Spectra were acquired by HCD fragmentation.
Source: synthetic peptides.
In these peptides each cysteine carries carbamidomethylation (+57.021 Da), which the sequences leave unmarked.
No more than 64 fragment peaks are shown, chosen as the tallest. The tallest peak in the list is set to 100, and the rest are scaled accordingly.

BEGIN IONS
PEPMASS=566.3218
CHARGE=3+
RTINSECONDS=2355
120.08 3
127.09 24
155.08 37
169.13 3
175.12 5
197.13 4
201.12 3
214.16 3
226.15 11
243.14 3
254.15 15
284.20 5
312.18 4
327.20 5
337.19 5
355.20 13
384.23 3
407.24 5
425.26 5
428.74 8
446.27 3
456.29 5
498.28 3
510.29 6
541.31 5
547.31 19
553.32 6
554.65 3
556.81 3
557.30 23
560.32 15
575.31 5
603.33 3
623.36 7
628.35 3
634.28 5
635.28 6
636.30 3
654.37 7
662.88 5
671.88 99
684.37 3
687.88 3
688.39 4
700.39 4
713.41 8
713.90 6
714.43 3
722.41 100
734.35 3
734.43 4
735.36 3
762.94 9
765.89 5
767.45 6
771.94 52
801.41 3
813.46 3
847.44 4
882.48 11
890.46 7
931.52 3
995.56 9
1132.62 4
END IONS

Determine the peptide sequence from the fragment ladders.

In neutral form, the 3+ precursor at m/z 566.3218 has a mass of 1695.944 Da.

y-ion series, C-terminus onward, starting at 19.018 (water plus a proton):
y1 175.12: +156.10 = R
y2 312.18: +137.06 = H
y3 425.26: +113.08 = L/I
y4 553.32: +128.06 = Q
y5 654.37: +101.05 = T
y6 767.45: +113.08 = L/I
y7 882.48: +115.03 = D
y8 995.56: +113.08 = L/I
y9 1132.62: +137.06 = H
The last y ion falls 564.33 short of MH+, which corresponds to unidentified residues

In the b series, reading runs from the N-terminus and begins at a proton (1.007):
b2 155.08: +154.07 = possibly G + P (order not shown)
b3 254.15: +99.07 = V
b4 355.20: +101.05 = T

Joining the ladders at b 355.20 and y 1132.62: 210.14 = possibly L/I + P (order not shown)

Sequence with mass gaps: <154.07>VT<210.14>HLDLTQLHR. Mass does not tell L from I, so L stands for either.

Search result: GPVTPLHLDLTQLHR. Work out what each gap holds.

Gap 154.07 -> GP (154.074)
Gap 210.14 -> PL (210.137)
The whole peptide comes to 1695.942 Da, against 1695.944 measured.

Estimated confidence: 0.99
Fragment annotation:
127.09: a2
155.08: b2
169.13: int(PV-CO)
175.12: y1
197.13: int(PV)
201.12: int(VT)
226.15: a3
254.15: b3
312.18: y2
327.20: a4
337.19: b4-H2O
355.20: b4
384.23: y6++
425.26: y3
498.28: y8++
547.31: y14+++
553.32: y4
560.32: precursor-H2O+++
623.36: y10++
654.37: y5
662.88: y11-H2O++
671.88: y11++
722.41: y12++
762.94: y13-H2O++
767.45: y6
771.94: y13++
882.48: y7
995.56: y8
1132.62: y9